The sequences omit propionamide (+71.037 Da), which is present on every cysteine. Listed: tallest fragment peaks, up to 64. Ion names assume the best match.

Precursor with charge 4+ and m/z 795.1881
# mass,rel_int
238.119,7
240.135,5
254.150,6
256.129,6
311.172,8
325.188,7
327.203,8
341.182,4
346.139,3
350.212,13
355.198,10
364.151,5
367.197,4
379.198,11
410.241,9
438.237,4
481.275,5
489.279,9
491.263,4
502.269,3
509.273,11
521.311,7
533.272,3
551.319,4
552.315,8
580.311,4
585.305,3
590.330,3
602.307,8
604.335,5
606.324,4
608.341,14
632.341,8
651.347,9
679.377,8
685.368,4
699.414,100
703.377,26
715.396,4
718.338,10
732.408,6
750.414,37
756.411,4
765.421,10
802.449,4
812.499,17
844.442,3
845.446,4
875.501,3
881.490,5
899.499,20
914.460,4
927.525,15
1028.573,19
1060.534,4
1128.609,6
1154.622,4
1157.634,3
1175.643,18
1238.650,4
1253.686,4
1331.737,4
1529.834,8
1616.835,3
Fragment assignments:
y6: 699.414
b9: 750.414
y9: 1028.573
y10: 1175.643
y7: 812.499
y8: 927.525
y6++: 350.212
b6: 509.273
internal-PPPS: 379.198
internal-VPTG: 355.198
y14++: 765.421
a5: 410.241
y4: 489.279
b8: 651.347
internal-PAAA: 311.172
a7: 552.315
y14: 1529.834
internal-PTG-H2O: 238.119
internal-PGVA: 325.188
internal-PGVAPV: 521.311
b13: 1128.609
b9-H2O: 732.408
internal-PTG: 256.129
internal-PGV: 254.150
b3: 240.135
internal-FTD: 364.151
a6: 481.275
b5: 438.237
y14-H2O++: 756.411
internal-APTP: 367.197
b4: 341.182
y12: 1331.737
b6-H2O: 491.263
b7: 580.311
internal-PVPTGV: 551.319
internal-FTD-H2O: 346.139
internal-PTGVF: 502.269
internal-PPPSPG: 533.272
y10-H2O: 1157.634
Top hit: AAPTPAAAVPPPSPGVAPVPTGVFTDIPISNIR [almost certain]
PTMs: none | Precursor mass error: -0.0 ppm | Bonds covered: 16 of 32 | Protein: Dihydrolipoyllysine-residue acetyltransferase component of pyruvate dehydrogenase complex (DLAT, P11180) | Organism: Bos taurus | Precursor neutral mass: 3176.723 Da | Stretches of unproven order: A1-P3, P10-S13, P14-V19, P20-T21, G22-V23, P28-I29, S30-R33

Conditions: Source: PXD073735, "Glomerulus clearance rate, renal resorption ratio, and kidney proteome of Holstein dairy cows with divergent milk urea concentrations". Sample: Bos taurus. The sample: strain: German Holstein; material: kidney cortex and medulla; medium: total mixed ration, 15% crude protein. The digest was prepared with trypsin. MS/MS acquired on Q Exactive HF.